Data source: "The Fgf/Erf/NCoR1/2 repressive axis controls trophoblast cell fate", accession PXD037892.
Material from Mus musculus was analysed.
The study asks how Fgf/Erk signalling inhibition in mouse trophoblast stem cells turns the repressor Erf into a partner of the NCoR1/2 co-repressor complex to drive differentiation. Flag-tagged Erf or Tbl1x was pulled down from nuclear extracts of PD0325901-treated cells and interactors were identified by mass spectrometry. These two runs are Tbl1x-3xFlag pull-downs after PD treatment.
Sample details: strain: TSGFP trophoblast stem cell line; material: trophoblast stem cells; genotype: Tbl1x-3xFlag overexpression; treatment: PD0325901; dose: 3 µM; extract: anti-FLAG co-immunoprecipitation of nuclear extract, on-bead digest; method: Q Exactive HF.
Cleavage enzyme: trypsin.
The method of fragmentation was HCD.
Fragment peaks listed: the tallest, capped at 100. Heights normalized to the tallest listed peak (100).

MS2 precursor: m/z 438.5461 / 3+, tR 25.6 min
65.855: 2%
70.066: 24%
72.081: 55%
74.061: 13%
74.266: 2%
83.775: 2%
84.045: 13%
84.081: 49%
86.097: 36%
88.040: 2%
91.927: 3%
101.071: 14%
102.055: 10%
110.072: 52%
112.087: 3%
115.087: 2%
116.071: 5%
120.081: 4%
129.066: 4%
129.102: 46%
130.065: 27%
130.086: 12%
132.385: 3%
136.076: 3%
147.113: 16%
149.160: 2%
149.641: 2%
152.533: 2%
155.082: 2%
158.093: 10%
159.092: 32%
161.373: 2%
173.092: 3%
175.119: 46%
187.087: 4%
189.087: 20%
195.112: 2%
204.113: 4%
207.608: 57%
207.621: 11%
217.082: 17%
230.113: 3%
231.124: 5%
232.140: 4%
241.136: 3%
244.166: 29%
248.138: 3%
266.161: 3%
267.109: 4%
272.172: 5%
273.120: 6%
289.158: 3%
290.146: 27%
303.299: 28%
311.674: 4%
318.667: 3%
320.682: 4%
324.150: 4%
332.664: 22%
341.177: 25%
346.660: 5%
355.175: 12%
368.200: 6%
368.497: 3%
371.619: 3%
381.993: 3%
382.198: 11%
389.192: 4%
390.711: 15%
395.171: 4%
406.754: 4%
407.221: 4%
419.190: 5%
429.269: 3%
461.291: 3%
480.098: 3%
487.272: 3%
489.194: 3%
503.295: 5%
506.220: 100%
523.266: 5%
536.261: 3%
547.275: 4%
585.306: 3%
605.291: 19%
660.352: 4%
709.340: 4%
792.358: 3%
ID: KHEQWVSEDR
Conf.: 0.99
Modified residues: none
Theoretical neutral mass: 1312.6160 Da
Mass error: +0.3 ppm
Explained intensity: 45%
Backbone bonds with an ion: 7 of 9
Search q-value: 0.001
From protein: Mitotic checkpoint serine/threonine-protein kinase BUB1 (Bub1, O08901)
Organism: Mus musculus
Observed mass: 1312.616 Da
Stretches of unproven order: K1-H2, E3-Q4
Peak assignments: 72.081 = imm(V), 84.045 = imm(E-H2O), 84.081 = imm(K-NH3), 88.040 = imm(D), 101.071 = imm(Q), 102.055 = imm(E), 110.072 = imm(H), 112.087 = imm(R-NH3), 158.093 = y(1)-NH3, 159.092 = imm(W), 175.119 = y(1), 266.161 = b(2), 273.120 = y(2)-NH3, 290.146 = y(2), 346.660 = b(5)-NH3^2, 355.175 = b(5)^2, 419.190 = y(3), 489.194 = y(4)-NH3, 506.220 = y(4), 523.266 = b(4), 605.291 = y(5), 709.340 = b(5)